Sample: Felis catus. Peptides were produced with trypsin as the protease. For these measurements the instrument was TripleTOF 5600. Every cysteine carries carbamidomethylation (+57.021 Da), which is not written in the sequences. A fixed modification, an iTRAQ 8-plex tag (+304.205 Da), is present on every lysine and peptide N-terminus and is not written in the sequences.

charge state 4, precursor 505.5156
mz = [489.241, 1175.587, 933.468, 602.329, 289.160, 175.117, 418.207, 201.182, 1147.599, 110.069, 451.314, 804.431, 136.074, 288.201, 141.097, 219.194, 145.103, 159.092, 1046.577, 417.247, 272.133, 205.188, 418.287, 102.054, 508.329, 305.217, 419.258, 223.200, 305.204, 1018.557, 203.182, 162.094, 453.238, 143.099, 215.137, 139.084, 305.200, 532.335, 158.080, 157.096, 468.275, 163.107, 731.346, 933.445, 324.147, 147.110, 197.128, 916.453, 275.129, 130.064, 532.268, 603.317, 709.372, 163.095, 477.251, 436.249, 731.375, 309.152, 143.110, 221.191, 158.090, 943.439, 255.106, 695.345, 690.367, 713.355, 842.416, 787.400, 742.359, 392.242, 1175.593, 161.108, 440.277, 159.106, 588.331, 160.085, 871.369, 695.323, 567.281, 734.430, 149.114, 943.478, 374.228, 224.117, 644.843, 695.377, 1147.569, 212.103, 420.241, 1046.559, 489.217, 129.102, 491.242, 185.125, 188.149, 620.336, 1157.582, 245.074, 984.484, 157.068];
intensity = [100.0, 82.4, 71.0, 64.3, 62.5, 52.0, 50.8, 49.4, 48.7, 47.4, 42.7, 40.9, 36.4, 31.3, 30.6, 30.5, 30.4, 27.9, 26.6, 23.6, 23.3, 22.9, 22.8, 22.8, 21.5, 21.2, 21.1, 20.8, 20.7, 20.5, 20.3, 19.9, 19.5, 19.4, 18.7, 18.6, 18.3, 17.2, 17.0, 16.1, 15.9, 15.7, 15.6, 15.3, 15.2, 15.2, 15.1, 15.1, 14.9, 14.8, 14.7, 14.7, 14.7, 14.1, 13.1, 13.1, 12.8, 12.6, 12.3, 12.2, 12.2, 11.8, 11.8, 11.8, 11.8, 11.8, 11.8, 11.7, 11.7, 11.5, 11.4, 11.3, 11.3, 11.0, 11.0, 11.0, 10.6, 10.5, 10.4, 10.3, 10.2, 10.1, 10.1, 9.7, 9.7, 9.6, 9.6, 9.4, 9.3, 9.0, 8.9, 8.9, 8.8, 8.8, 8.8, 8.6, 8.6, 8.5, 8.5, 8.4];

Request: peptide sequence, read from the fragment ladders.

Precursor m/z 505.5156, charge 4+, neutral mass 2018.033 Da.

In the y series, reading runs from the C-terminus and begins at water plus a proton (19.018):
y1 175.117: +156.099 = R
y2 289.160: +114.043 = N
y3 418.207: +129.047 = E
y4 489.241: +71.034 = A
y5 602.329: +113.088 = L/I
y6 731.375: +129.046 = E
The whole peptide (MH+) lies 1287.67 above the last y ion, matching a stretch of undetermined residues

The b ions, taken from the N-terminus, build up from a proton (1.007):
b1 419.258: +418.251 = N with the terminal +304.21
b? 804.431: +385.173 = a stretch of undetermined residues
b? 933.468: +129.037 = E
b? 1046.559: +113.091 = L/I
b? 1175.593: +129.034 = E

The complement of y 731.375 lies 113.08 from b 1175.593: L/I

Putting the steps together: N<gap 385.173>ELELELAENR. This is not a full sequence. L = Leu or Ile.

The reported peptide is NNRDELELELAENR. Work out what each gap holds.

385.173: NRD, 385.171 by calculation
The whole peptide comes to 2018.034 Da, against 2018.033 measured.

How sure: 0.99
Annotated peaks: 158.090: y1-NH3; 175.117: y1; 272.133: y2-NH3; 289.160: y2; 418.207: y3; 419.258: b1; 489.241: y4; 602.329: y5; 644.843: b8^2+; 709.372: b9^2+; 713.355: y6-H2O; 731.375: y6; 787.400: b4-NH3; 804.431: b4; 916.453: b5-NH3; 933.468: b5; 1018.557: a6; 1046.559: b6; 1147.599: a7; 1157.582: b7-H2O; 1175.593: b7